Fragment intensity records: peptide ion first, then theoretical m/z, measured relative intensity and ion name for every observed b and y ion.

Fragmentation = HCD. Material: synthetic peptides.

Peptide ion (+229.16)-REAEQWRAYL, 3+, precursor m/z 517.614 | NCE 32
132.102	67	y(1)
193.639	22	b(1)^2+
258.161	44	b(2)^2+
293.679	22	b(3)^2+
295.165	44	y(2)
358.200	100	b(4)^2+
422.230	67	b(5)^2+
515.269	33	b(6)^2+
522.303	33	y(4)
708.383	67	y(5)
710.370	11	b(9)^2+
715.394	11	b(4)
836.441	67	y(6)
965.484	11	y(7)
1036.521	22	y(8)

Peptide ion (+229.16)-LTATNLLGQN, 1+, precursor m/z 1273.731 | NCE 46
343.254	100	b(1)
444.302	82	b(2)
515.339	50	b(3)
616.387	34	b(4)
730.430	24	b(5)

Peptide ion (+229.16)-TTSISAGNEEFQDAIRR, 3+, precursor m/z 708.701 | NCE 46
166.114	2	y(2)^2+
175.119	91	y(1)
222.656	2	y(3)^2+
258.174	30	y(4)^2+
315.688	2	y(5)^2+
331.220	25	y(2)
432.266	30	b(2)
444.304	1	y(3)
453.251	4	y(7)^2+
515.341	8	y(4)
519.298	100	b(3)
630.368	3	y(5)
632.382	38	b(4)
719.414	36	b(5)
758.427	2	y(6)
790.451	11	b(6)
847.472	17	b(7)
905.495	2	y(7)
961.515	8	b(8)
975.492	3	b(16)^2+
1090.558	2	b(9)

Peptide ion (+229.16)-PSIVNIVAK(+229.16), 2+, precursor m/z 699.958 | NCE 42
376.276	81	y(1)
387.258	7	y(5)^2+
414.255	95	b(2)
447.313	76	y(2)
527.339	78	b(3)
546.381	53	y(3)
626.407	53	b(4)
659.465	18	y(4)
740.450	100	b(5)
773.508	31	y(5)
853.534	41	b(6)
872.577	21	y(6)
952.603	21	b(7)
985.661	5	y(7)
1023.640	8	b(8)
1072.693	5	y(8)

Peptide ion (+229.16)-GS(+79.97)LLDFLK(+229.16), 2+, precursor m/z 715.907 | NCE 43
287.192	46	b(1)
376.276	100	y(1)
454.190	10	b(2)
489.360	37	y(2)
636.428	81	y(3)
751.455	30	y(4)
795.385	11	b(5)
864.539	17	y(5)
977.623	7	y(6)

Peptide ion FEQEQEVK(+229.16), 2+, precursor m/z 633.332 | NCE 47
277.118	21	b(2)
376.276	100	y(1)
405.177	8	b(3)
475.344	53	y(2)
604.387	25	y(3)
732.445	10	y(4)
861.488	4	y(5)

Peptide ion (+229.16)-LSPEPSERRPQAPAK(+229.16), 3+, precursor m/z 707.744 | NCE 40
343.254	90	b(1)
376.276	52	y(1)
430.286	87	b(2)
447.313	8	y(2)
498.811	23	y(7)^2+
544.366	92	y(3)
563.309	8	b(8)^2+
576.862	60	y(8)^2+
615.403	35	y(4)
641.359	19	b(9)^2+
656.382	100	b(4)
733.425	97	y(11)^2+
743.461	5	y(5)
753.915	11	b(11)^2+
789.433	18	b(12)^2+
837.960	47	b(13)^2+
840.514	89	y(6)
846.473	39	y(13)^2+
873.478	10	b(14)^2+
889.989	42	y(14)^2+
969.509	26	b(7)
996.615	11	y(7)
1281.711	5	b(9)

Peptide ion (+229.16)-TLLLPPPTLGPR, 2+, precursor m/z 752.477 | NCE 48
175.119	8	y(1)
272.172	9	y(2)
329.193	10	y(3)
331.218	90	b(1)
369.219	5	y(7)^2+
442.277	8	y(4)
444.302	100	b(2)
543.325	3	y(5)
557.386	69	b(3)
640.378	9	y(6)
670.470	29	b(4)
737.430	13	y(7)
834.483	33	y(8)
947.567	6	y(9)
1060.651	5	y(10)
1173.735	3	y(11)

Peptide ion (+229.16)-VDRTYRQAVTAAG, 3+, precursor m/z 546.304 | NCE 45
147.076	100	y(2)
218.114	7	y(3)
300.687	27	b(3)^2+
329.239	25	b(1)
351.211	5	b(4)^2+
432.742	15	b(5)^2+
444.266	93	b(2)
510.793	71	b(6)^2+
574.822	22	b(7)^2+
597.323	18	y(11)^2+
610.341	42	b(8)^2+
659.875	16	b(9)^2+
710.399	25	b(10)^2+
745.917	4	b(11)^2+
864.478	5	b(5)
936.490	4	y(9)
1037.537	5	y(10)

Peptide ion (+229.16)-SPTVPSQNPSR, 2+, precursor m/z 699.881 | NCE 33
175.119	20	y(1)
317.202	74	b(1)
359.204	12	y(3)
473.247	3	y(4)
515.303	13	b(3)
541.783	2	y(10)^2+
614.371	48	b(4)
785.390	60	y(7)
884.458	4	y(8)
926.514	7	b(7)
985.506	4	y(9)
1040.557	18	b(8)
1082.559	100	y(10)
1224.642	3	b(10)

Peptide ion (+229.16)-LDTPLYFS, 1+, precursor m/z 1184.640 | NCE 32
253.118	1	y(2)
343.254	19	b(1)
416.182	2	y(3)
458.281	100	b(2)
559.329	60	b(3)
626.318	5	y(5)
656.382	8	b(4)
769.466	39	b(5)
932.529	22	b(6)
1079.597	2	b(7)

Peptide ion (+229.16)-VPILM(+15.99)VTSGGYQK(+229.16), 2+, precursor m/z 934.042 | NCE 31
329.239	100	b(1)
376.276	25	y(1)
426.291	4	b(2)
504.334	12	y(2)
539.375	12	b(3)
652.460	13	b(4)
664.858	2	y(10)^2+
667.398	5	y(3)
724.419	8	y(4)
769.926	20	y(12)^2+
781.441	16	y(5)
799.495	5	b(5)
868.473	20	y(6)
898.563	3	b(6)
969.520	31	y(7)
999.611	2	b(7)
1068.589	16	y(8)
1215.624	6	y(9)
1328.708	5	y(10)
1363.749	1	b(11)
1441.792	1	y(11)
1491.808	2	b(12)
1538.845	22	y(12)